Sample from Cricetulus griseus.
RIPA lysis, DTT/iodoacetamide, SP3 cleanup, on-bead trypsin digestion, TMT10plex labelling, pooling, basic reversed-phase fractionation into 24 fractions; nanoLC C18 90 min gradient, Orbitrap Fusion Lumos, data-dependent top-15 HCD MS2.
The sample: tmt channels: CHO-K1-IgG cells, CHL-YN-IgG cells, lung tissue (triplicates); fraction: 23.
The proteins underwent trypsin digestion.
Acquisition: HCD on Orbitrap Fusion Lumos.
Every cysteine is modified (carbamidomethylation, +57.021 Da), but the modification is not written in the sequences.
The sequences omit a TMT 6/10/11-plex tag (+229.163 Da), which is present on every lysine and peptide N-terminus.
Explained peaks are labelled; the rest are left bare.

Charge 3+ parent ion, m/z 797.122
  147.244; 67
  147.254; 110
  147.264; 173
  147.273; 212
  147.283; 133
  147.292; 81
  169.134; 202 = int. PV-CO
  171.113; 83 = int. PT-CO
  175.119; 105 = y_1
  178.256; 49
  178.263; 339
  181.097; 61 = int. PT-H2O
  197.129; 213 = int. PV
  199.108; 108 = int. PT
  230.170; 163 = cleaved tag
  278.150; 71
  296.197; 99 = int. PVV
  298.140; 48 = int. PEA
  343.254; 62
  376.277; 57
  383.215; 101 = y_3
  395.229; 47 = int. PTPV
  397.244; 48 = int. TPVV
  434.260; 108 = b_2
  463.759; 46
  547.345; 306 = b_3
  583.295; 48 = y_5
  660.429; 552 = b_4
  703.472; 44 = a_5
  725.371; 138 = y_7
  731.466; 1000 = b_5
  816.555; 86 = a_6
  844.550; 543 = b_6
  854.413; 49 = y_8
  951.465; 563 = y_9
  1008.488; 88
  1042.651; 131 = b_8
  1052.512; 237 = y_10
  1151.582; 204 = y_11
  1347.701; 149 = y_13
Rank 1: GFLLALPTPVVTPEAAAEAHR
Conf.: confident
Modifications: only the fixed ones
Intensity explained: 79%